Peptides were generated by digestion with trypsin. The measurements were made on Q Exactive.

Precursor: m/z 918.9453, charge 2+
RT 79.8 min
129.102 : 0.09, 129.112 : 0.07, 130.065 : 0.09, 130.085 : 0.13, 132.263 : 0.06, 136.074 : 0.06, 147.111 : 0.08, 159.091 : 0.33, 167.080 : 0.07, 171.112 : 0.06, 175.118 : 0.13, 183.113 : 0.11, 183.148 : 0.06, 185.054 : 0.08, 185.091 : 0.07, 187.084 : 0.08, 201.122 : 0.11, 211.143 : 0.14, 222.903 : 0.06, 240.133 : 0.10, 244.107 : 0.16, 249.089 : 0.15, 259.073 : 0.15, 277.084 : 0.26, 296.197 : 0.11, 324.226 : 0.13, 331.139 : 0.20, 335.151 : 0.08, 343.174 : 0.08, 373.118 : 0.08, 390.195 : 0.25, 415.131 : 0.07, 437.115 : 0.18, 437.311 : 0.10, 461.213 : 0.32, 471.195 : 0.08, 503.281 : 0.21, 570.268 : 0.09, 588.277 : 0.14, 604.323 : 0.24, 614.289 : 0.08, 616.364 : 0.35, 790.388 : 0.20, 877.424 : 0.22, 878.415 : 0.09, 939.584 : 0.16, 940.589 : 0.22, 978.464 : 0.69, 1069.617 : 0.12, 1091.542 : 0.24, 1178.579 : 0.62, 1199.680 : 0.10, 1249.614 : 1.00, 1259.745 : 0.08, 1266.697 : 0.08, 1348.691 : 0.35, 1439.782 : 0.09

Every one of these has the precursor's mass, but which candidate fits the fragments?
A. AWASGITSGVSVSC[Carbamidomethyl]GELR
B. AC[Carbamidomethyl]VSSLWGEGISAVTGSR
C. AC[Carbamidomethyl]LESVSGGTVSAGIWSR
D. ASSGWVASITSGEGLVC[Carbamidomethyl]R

The answer is D.

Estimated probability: 99%
Fragment annotation:
immonium R: 129.11
immonium W: 159.09
internal VA: 171.11
y_1: 175.12
internal SI-H2O: 183.11
internal SI: 201.12
internal GW: 244.11
internal SGW: 331.14
y_2: 335.15
internal GWV: 343.17
b_5-H2O: 471.20
b_6-H2O: 570.27
b_6: 588.28
y_5: 604.32
y_7: 790.39
y_8: 877.42
y_9: 978.46
y_10: 1091.54
y_11: 1178.58
y_12: 1249.61
y_13: 1348.69